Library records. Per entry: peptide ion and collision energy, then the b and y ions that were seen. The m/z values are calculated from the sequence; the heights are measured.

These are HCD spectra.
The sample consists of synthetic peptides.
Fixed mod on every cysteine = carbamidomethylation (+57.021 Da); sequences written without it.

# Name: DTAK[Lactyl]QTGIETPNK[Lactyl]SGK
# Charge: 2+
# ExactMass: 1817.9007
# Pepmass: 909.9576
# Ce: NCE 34
mass/charge int [%]     label
147.113     7           y1
204.134     12          y2
217.082     11          b2
291.166     21          y3
488.235     23          b4
491.282     11          y4
616.294     11          b5
702.378     100         y6
803.426     36          y7
932.468     34          y8
1045.552    15          y9
1102.574    38          y10
1203.622    52          y11
1331.680    15          y12
//

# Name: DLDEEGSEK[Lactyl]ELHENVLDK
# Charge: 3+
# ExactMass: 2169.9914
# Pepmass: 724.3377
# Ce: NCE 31
mass/charge int [%]     label
147.113     44          y1
229.118     100         b2
262.140     64          y2
344.145     34          b3
375.224     39          y3
473.188     25          b4
474.292     1           y4
538.225     1           b9++
548.785     6           y9++
588.335     8           y5
602.230     10          b5
648.843     24          y10++
713.365     4           y11++
717.378     37          y6
756.881     6           y12++
785.391     52          y13++
849.913     11          y14++
854.437     59          y7
914.434     12          y15++
967.521     14          y8
971.947     42          y16++
1028.490    25          y17++
1096.563    20          y9
1296.679    12          y10
1425.722    12          y11
1454.628    5           b12
1569.776    1           y13
//

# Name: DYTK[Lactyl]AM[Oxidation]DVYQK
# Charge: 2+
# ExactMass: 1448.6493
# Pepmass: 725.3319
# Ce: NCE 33
mass/charge int [%]     label
147.113     100         y1
275.171     21          y2
279.098     40          b2
380.145     11          b3
438.235     43          y3
537.303     25          y4
586.287     20          y9++
652.330     12          y5
799.365     23          y6
870.403     84          y7
1070.519    30          y8
1171.566    25          y9
//

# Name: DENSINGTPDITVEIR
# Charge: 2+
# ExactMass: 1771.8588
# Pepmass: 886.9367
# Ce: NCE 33
mass/charge int [%]     label
175.119     25          y1
245.077     28          b2
288.203     28          y2
359.120     15          b3
417.246     11          y3
446.152     25          b4
471.766     2           y8++
516.314     6           y4
617.362     14          y5
730.300     3           b7
730.446     23          y6
845.473     2           y7
942.525     100         y8
1043.573    10          y9
1100.595    40          y10
1214.638    86          y11
1327.722    12          y12
1414.754    4           y13
//

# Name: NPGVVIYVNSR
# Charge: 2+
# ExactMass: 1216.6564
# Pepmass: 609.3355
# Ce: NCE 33
mass/charge int [%]     label
175.119     11          y1
212.103     33          b2
262.151     2           y2
269.124     24          b3
368.193     13          b4
376.194     6           y3
467.261     6           b5
475.262     11          y4
552.314     5           y10++
638.326     47          y5
751.410     76          y6
850.478     100         y7
949.547     29          y8
1006.568    34          y9
1103.621    1           y10
//

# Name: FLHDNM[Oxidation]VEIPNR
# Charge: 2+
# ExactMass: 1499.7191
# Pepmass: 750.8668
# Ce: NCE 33
mass/charge int [%]     label
175.119     100         y1
261.160     28          b2
386.215     94          y3
398.219     28          b3
499.299     42          y4
620.791     72          y10++
628.341     39          y5
727.410     25          y6
1103.515    39          y9
//

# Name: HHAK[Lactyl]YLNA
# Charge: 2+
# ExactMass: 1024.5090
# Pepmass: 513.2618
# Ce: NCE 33
mass/charge int [%]     label
204.098     29          y2
273.643     33          b4++
275.125     41          b2
317.182     2           y3
346.162     10          b3
355.174     25          b5++
411.716     6           b6++
546.278     88          b4
709.342     100         b5
822.426     35          b6
936.469     3           b7
//

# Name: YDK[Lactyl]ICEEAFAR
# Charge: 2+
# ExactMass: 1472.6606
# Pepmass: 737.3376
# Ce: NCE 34
mass/charge int [%]     label
175.119     38          y1
246.156     12          y2
279.098     7           b2
393.224     10          y3
464.262     26          y4
479.214     100         b3
592.298     4           b4
593.304     24          y5
722.347     31          y6
//

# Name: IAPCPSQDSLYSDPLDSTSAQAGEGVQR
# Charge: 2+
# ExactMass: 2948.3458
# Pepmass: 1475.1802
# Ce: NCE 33
mass/charge int [%]     label
175.119     13          y1
303.178     8           y2
459.267     24          y4
645.331     28          y6
716.369     26          y7
844.427     20          y8
915.464     17          y9
1002.496    20          y10
1103.544    14          y11
1190.576    55          y12
1254.578    8           y24++
1305.603    21          y13
1383.120    9           y26++
1515.740    100         y15
1630.767    14          y16
1717.799    16          y17
1880.862    16          y18
//

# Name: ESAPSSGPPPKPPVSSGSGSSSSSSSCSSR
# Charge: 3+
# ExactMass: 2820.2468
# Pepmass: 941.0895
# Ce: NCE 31
mass/charge int [%]     label
175.119     13          y1
255.110     12          y4++
349.183     2           y3
472.204     3           b5
616.257     6           b7
810.363     3           b9
823.905     62          b18++
852.415     2           b19++
857.342     15          y8
893.879     41          y19++
907.416     7           b10
944.374     32          y9
1006.453    18          y21++
1054.979    7           y22++
1103.506    100         y23++
1118.438    4           y11
1132.016    17          y24++
1175.532    36          y25++
1219.048    31          y26++
1262.491    39          y13
1267.575    40          y27++
1319.513    17          y14
1406.545    14          y15
//

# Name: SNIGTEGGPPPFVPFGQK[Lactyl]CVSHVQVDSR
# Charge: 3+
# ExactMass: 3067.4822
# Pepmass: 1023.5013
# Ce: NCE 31
mass/charge int [%]     label
175.119     24          y1
202.082     74          b2
262.151     50          y2
315.166     14          b3
372.188     6           b4
377.178     8           y3
473.235     16          b5
476.246     9           y4
513.770     1           y9++
602.278     15          b6
604.305     10          y5
703.373     7           y6
716.321     9           b8
786.383     1           y13++
813.374     2           b9
840.432     14          y7
908.444     4           y15++
910.427     3           b10
927.464     10          y8
1007.479    4           b11
1021.986    2           b19++
1026.533    8           y9
1031.512    1           y17++
1080.039    1           y18++
1154.548    3           b12
1205.602    100         y21++
1234.113    24          y22++
1350.669    1           b14
1377.669    2           y25++
1386.679    1           y11
1434.211    1           y26++
1491.232    1           y27++
1554.759    2           b16
1718.828    2           y14
//

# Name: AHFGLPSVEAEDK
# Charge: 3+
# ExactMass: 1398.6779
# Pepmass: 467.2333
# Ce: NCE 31
mass/charge int [%]     label
147.113     100         y1
196.095     2           y3++
209.103     37          b2
262.140     87          y2
263.642     1           b5++
355.685     5           b7++
356.172     19          b3
391.182     15          y3
405.219     2           b8++
413.193     34          b4
437.711     20          y8++
462.219     56          y4
469.740     1           b9++
526.277     64          b5
591.262     69          y5
596.298     4           y11++
623.330     6           b6
627.293     1           b12++
690.330     13          y6
710.362     18          b7
777.362     24          y7
809.430     2           b8
874.415     3           y8
//